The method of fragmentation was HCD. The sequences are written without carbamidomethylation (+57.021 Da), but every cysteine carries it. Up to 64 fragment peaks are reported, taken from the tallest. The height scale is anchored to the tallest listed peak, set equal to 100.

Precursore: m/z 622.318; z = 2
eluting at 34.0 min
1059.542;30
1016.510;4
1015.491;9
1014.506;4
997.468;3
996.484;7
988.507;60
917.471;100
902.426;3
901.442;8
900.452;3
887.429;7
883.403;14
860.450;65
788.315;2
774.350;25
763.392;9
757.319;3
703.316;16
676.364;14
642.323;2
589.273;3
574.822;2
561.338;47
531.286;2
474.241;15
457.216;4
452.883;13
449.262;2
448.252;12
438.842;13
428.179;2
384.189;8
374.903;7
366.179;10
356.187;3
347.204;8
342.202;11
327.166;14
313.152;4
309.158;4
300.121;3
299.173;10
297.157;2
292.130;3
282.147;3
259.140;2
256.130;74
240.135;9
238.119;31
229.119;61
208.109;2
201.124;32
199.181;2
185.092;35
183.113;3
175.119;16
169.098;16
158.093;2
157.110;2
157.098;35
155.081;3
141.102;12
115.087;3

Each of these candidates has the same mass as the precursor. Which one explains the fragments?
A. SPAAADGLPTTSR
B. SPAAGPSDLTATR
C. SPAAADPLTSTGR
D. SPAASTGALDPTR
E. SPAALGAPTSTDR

Best fit: B

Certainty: almost certain, 99%
Identified fragments:
- y1, 175.12
- y3, 347.20
- y4, 448.25
- y5, 561.34
- y6, 676.36
- y7, 763.39
- y8, 860.45
- y9, 917.47
- y10, 988.51
- y11, 1059.54
- b2, 185.09
- b3, 256.13
- b4, 327.17
- b5, 384.19
- y1-H2O, 157.11
- y1-NH3, 158.09
- y2-NH3, 259.14
- y9-NH3, 900.45
- b3-H2O, 238.12
- b4-H2O, 309.16
- b5-H2O, 366.18
- a2, 157.10
- a4, 299.17
- int(PA-CO), 141.10
- int(GP), 155.08
- int(PA), 169.10
- int(DL-CO), 201.12
- int(DL), 229.12
- int(PAA), 240.14
- int(PAAG), 297.16
- int(PSD), 300.12
- int(AGPS), 313.15